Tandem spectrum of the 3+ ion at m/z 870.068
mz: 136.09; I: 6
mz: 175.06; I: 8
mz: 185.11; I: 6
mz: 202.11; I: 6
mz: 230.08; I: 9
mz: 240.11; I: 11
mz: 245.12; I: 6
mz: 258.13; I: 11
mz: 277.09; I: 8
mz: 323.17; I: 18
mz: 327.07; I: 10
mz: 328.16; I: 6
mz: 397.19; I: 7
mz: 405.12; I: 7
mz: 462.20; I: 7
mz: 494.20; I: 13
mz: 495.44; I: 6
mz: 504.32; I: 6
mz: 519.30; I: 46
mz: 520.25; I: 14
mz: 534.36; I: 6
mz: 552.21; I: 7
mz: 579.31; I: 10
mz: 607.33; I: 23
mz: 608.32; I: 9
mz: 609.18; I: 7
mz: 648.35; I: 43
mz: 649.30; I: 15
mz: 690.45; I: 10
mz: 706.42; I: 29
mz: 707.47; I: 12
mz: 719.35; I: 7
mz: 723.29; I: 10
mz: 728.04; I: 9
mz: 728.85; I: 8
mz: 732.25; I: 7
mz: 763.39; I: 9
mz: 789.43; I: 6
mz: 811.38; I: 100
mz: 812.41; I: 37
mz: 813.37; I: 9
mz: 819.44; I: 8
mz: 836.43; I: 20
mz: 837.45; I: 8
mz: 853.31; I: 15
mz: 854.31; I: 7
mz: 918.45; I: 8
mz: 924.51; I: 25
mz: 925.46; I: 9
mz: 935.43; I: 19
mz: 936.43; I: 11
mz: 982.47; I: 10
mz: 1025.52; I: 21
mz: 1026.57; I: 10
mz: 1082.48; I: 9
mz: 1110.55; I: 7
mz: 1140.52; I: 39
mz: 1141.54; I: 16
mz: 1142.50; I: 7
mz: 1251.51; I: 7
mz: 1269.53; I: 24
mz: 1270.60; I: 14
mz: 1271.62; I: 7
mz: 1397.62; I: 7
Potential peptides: {"NDPPQGNIVM[+15.9949]EQEDTLYEGSISR": 0.99}
Modified residues: oxidation on M10
Molecular formula: C108H170N30O43S
Theoretical neutral mass: 2607.1759 Da
Explained intensity: 64%
From protein: NAD(P)-binding domain-containing protein (LOC101268541, A0A3Q7FNK6)
Protein's organism: Solanum lycopersicum
Measured neutral mass: 2607.182 Da
Ion assignments: 811.38 (y7), 519.30 (y5), 648.35 (y6), 1140.52 (y10), 812.41 (y7 M+1), 924.51 (y8), 1269.53 (y11), 1025.52 (y9), 836.43 (b8), 935.43 (b9), 649.30 (y6 M+1), 520.25 (y5 M+1), 1270.60 (y11 M+1), 936.43 (b9 M+1), 327.07 (b3), 690.45 (y12-H2O++), 723.29 (b7), 1026.57 (y9 M+1), 925.46 (y8 M+1), 230.08 (b2), 1082.48 (b10), 819.44 (b8-NH3), 918.45 (b9-NH3), 175.06 (y1), 1251.51 (y11-H2O), 462.20 (y4), 552.21 (b5), 1397.62 (y12), 136.09 (Imm-Y), 245.12 (y2-NH3), 202.11 (a2), 534.36 (b5-H2O)

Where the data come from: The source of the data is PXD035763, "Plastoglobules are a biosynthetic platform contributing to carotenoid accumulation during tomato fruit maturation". The specimen is from Solanum lycopersicum. Plastoglobules isolated by sucrose gradient flotation, acetone precipitated, miST digestion with LysC/trypsin, SCX cleanup, nanoLC-MS/MS on Orbitrap Exploris 480. Experimental condition: strain: Micro-Tom; material: fruit plastoglobules. The digestion used trypsin. The experiment used Orbitrap Exploris 480 as its mass spectrometer. Fragment m/z values are accurate only to about 0.5.